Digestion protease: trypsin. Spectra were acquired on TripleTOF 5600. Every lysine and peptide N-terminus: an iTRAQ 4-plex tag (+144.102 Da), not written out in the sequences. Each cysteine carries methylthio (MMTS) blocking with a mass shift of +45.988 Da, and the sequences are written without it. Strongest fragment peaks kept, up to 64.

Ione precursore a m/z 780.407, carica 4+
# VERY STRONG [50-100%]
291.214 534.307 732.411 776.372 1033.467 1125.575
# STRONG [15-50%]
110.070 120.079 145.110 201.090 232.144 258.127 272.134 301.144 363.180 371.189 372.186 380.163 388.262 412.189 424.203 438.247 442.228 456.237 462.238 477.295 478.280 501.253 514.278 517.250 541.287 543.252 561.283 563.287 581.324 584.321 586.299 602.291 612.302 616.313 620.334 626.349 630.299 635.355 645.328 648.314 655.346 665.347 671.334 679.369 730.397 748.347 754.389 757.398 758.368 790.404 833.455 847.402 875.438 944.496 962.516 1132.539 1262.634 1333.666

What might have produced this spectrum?
SMPTSQAADVVAEALGIAHYETPTGWK (prob. 90%)

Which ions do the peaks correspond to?
imm. H 110.070
whole tag 145.110
b1 232.144
y1 291.214
b2 363.180
internal VAEA 371.189
b3-H2O 442.228
y2 477.295
y3 534.307
b4 561.283
y8^2 563.287
b5-H2O 630.299
y4 635.355
b5 648.314
y5 732.411
b6-H2O 758.368
b6 776.372
y6 833.455
b7 847.402
y16^2 944.496
y7 962.516
b9 1033.467
y8 1125.575
b10 1132.539
y9 1262.634
y10 1333.666